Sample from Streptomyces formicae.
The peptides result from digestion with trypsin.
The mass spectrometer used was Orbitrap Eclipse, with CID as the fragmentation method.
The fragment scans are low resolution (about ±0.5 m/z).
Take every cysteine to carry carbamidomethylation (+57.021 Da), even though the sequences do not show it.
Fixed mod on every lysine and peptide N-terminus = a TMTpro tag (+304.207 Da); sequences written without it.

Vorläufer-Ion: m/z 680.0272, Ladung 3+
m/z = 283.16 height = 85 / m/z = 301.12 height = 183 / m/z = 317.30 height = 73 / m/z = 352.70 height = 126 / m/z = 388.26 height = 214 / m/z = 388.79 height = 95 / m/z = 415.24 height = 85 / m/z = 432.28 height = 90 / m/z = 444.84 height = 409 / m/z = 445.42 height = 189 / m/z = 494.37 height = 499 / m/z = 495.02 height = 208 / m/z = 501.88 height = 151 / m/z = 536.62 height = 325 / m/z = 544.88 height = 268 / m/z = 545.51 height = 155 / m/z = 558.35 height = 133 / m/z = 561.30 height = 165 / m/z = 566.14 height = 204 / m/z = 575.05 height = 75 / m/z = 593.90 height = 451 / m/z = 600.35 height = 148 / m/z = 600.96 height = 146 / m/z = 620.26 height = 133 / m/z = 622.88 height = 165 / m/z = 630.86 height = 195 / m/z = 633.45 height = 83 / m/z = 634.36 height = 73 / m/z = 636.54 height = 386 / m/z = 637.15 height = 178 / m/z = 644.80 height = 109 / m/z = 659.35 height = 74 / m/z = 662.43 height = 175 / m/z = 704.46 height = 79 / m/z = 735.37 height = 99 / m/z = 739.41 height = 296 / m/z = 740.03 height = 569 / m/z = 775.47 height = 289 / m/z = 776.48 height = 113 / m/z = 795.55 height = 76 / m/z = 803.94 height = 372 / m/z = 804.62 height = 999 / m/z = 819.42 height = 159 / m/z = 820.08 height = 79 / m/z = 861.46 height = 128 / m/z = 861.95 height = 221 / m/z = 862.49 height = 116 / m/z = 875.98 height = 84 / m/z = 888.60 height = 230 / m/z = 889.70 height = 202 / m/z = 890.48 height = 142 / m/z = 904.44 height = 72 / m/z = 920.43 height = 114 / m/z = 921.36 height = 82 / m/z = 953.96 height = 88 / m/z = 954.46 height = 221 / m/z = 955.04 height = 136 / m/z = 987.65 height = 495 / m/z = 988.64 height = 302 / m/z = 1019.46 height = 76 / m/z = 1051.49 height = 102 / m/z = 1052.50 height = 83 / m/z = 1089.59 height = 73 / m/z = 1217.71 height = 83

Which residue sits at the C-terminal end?
L/I = leucine or isoleucine.

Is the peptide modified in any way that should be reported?
Yes. To report: oxidation on M10.

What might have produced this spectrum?
SQIAALVTEM(+15.99)LEDGQI, 0.99

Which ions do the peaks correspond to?
m/z 494.37: b7²⁺
m/z 987.65: b7
m/z 444.84: b6²⁺
m/z 803.94: b12²⁺
m/z 988.64: b7 13C
m/z 739.41: b11²⁺
m/z 775.47: b5
m/z 544.88: b8²⁺
m/z 888.60: b6
m/z 954.46: b15²⁺
m/z 861.95: b13²⁺
m/z 561.30: y5
m/z 600.35: b9-H2O²⁺
m/z 776.48: b5 13C
m/z 1051.49: y9
m/z 432.28: y4
m/z 415.24: y4-NH3
m/z 633.45: b3
m/z 1217.71: b9
m/z 1052.50: y9 13C
m/z 704.46: b4
m/z 317.30: y3